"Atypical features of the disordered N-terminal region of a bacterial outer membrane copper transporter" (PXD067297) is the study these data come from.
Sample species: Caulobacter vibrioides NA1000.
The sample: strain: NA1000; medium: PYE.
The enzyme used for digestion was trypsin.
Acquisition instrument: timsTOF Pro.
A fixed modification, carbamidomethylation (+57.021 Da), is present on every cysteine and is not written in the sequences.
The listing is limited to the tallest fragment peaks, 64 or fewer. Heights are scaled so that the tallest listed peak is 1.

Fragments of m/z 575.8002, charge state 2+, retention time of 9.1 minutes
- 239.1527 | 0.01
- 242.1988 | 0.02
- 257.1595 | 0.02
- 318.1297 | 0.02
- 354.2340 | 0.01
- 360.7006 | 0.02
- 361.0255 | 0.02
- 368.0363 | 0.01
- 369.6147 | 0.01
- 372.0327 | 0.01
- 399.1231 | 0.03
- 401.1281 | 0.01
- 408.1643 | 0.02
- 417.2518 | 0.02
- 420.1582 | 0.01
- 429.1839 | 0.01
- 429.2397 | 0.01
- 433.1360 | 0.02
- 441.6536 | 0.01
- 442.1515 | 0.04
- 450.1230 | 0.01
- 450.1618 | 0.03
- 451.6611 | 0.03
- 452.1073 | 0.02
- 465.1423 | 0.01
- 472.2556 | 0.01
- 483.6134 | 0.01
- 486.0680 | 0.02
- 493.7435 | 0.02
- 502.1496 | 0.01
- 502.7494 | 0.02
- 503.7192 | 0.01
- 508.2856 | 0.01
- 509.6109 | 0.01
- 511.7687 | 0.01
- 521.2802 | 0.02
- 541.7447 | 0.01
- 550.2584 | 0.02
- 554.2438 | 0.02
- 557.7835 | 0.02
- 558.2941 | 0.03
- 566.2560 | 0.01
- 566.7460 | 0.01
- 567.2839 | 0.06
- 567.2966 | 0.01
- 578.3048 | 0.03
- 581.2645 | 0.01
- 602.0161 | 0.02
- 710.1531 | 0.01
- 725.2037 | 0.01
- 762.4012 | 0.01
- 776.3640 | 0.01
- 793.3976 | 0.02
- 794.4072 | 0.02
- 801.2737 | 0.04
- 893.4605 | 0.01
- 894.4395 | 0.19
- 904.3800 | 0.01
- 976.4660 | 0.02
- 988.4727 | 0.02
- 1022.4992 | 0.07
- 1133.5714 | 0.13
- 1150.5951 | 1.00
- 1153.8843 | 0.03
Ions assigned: b2-18 at 239.1527, b2 at 257.1595, b5 at 472.2556, y10-18^2+ at 502.7494, y4 at 521.2802, precursor-17^2+ at 567.2839, y5 at 578.3048, y8-17 at 776.3640, y8 at 793.3976, y8 iso1 at 794.4072, y9 at 894.4395, b10 at 976.4660, y10 at 1022.4992, precursor at 1150.5951
Leading candidate: KQTGGTGQFAR
Confidence: 99%
Modifications: none; Elemental formula: C48H79N17O16; Precursor error: -2.8 ppm; Matched intensity: 61%; Backbone bonds with an ion: 7 of 10; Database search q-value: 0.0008; Protein: Elongation factor G (fusA, B8H414); Residues: 499-509; Organism: Caulobacter vibrioides; Order not fixed by the main ion series: Q8-A10